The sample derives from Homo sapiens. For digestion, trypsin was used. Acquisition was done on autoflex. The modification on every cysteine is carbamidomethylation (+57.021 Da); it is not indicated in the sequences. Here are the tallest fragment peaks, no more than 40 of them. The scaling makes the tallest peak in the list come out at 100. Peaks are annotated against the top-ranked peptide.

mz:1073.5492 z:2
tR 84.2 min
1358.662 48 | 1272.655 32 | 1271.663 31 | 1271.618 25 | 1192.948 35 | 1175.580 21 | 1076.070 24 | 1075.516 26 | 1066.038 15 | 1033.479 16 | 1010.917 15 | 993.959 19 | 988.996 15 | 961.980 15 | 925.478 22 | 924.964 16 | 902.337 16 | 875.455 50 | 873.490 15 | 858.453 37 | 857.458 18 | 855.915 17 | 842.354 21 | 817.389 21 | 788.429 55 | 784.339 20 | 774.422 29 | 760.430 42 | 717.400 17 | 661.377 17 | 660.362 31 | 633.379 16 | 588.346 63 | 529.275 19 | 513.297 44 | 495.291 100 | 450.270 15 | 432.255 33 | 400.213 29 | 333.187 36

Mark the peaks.
y2: 333.187
y3: 432.255
y5: 588.346
y6: 774.422
y7: 873.490
y11: 1271.618
y12: 1358.662
y14 2+: 817.389
b5: 400.213
b6: 513.297
b7: 660.362
b8: 788.429
b9: 875.455
b6-H2O: 495.291
b9-H2O: 857.458
a8: 760.430

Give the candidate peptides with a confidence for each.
{"GGIATIFQSPGDEVWGVVWK": "very high"}

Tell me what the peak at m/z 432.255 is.
m/z 432.255 corresponds to y3, i.e. the last 3 residues (VWK), charge 1+.